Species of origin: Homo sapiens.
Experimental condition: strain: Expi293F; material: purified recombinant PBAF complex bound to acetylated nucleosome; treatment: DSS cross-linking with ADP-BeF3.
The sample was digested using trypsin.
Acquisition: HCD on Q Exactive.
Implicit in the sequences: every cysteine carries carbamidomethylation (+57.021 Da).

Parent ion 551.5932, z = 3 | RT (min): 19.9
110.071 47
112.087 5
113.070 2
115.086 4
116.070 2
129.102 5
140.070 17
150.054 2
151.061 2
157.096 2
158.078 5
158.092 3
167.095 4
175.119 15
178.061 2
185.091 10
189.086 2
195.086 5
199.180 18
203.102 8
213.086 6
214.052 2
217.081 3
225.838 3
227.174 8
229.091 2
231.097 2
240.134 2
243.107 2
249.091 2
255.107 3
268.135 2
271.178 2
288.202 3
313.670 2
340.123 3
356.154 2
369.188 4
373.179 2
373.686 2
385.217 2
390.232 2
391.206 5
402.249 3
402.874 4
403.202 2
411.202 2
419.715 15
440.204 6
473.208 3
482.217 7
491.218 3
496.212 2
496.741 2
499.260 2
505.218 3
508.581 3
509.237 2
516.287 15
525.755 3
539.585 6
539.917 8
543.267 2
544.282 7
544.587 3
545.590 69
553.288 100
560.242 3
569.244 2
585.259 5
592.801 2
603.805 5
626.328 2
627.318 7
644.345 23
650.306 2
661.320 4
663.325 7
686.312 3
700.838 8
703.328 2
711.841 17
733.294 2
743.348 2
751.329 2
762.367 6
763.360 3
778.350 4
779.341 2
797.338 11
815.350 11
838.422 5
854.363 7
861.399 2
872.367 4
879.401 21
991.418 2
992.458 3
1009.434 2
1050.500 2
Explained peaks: y1 +R (175.119) | y2 +L (288.202) | y3 +N (402.249) | y4 +N (516.287) | y5 +Q (644.345) | y6^2 +H (391.206) | y7 +G (838.422) | y7^2 (419.715) | y9 +PD (1050.500) | y9^2 (525.755) | y10^2 +R (603.805) | y11^2 +D (661.320) | y12^2 +T (711.841) | y13^2 +T (762.367) | y13^3 (508.581) | b2 +ET (231.097) | b7 (815.350) | b8 +G (872.367) | b9 +H (1009.434) | b9^2 (505.218) | b10^2 +Q (569.244) | y1-17 (158.092) | y2-17 (271.178) | y3-17 (385.217) | y4-17 (499.260) | y5-17 (627.318) | y7-17^2 (411.202) | y12-17^2 (703.328) | b2-18 (213.086) | b5-18 (585.259) | b7-18 (797.338) | b8-18 (854.363) | b9-18 (991.418) | b9-18^2 (496.212) | b10-18^2 (560.242) | a2 (203.102) | precursor-18^3 (545.590) | internal TD-28 (189.086) | internal GH (195.086) | internal TD (217.081) | internal NN (229.091) | internal QN (243.107) | internal DRP (369.188) | internal TDR (373.179) | Imm-H (110.071) | Imm-R-17 (112.087)
Sequences that fit: {"ETTDRPDGHQNNLR": "99%"}
Molecular formula: C65H105N25O26 | Theoretical neutral mass: 1651.7663 Da | Error: -5.1 ppm | Backbone bonds with an ion: 12 of 13 | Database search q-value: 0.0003 | From protein: Importin subunit beta-1 (KPNB1, Q14974) | Residues: 512-525 | Observed mass: 1651.758 Da | Peptide ends: one end was not made by the enzyme | Stretches of unproven order: P6-D7